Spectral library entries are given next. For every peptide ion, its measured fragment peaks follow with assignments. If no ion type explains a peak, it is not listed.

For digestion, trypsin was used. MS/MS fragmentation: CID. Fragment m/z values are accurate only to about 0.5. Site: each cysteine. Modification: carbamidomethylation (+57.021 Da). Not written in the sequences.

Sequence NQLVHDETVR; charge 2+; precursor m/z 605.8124
> 226.11,"8.4" [b2-NH3]
> 243.14,"15.7" [b2]
> 339.28,"7.8" [b3-NH3]
> 356.25,"30.3" [b3]
> 375.35,"7.5" [y3]
> 378.90,"22.2" [y6²⁺]
> 428.40,"4.1" [y7²⁺]
> 438.39,"3.9" [b4-NH3]
> 455.26,"7.1" [b4]
> 619.31,"30.5" [y5]
> 620.51,"10.8" [y5 isotope]
> 707.35,"6.1" [b6]
> 738.41,"2.7" [y6-H2O]
> 756.39,"100.0" [y6]
> 757.41,"32.7" [y6 isotope]
> 836.45,"3.3" [b7]
> 855.47,"54.4" [y7]
> 856.46,"17.9" [y7 isotope]
> 968.53,"27.0" [y8]
> 969.54,"10.0" [y8 isotope]
Reliability: 0.99

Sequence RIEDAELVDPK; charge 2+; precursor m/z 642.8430
> 226.12,"3.9" [y2-H2O]
> 244.18,"24.6" [y2]
> 359.14,"1.1" [y3]
> 514.17,"9.2" [b4]
> 515.16,"2.1" [b4 isotope]
> 714.40,"3.9" [b6]
> 715.46,"1.1" [b6 isotope]
> 771.39,"6.4" [y7]
> 772.47,"2.0" [y7 isotope]
> 827.41,"2.7" [b7]
> 926.48,"6.9" [b8]
> 927.56,"1.9" [b8 isotope]
> 1024.50,"1.8" [b9-NH3]
> 1041.50,"100.0" [b9]
> 1042.47,"41.2" [b9 isotope]
Reliability: 0.99

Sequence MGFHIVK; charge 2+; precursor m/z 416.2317
> 129.14,"8.2" [y1-H2O]
> 147.13,"11.8" [y1]
> 189.11,"6.8" [b2]
> 246.26,"11.1" [y2]
> 322.42,"14.6" [y5²⁺]
> 336.24,"8.9" [b3]
> 445.28,"5.1" [a4]
> 473.27,"8.3" [b4]
> 496.33,"22.8" [y4]
> 497.39,"7.0" [y4 isotope]
> 558.34,"5.4" [a5]
> 586.37,"22.3" [b5]
> 587.38,"6.8" [b5 isotope]
> 643.42,"27.6" [y5]
> 644.49,"10.5" [y5 isotope]
> 685.40,"38.3" [b6]
> 686.38,"13.7" [b6 isotope]
> 700.45,"100.0" [y6]
> 701.43,"33.9" [y6 isotope]
Reliability: 0.98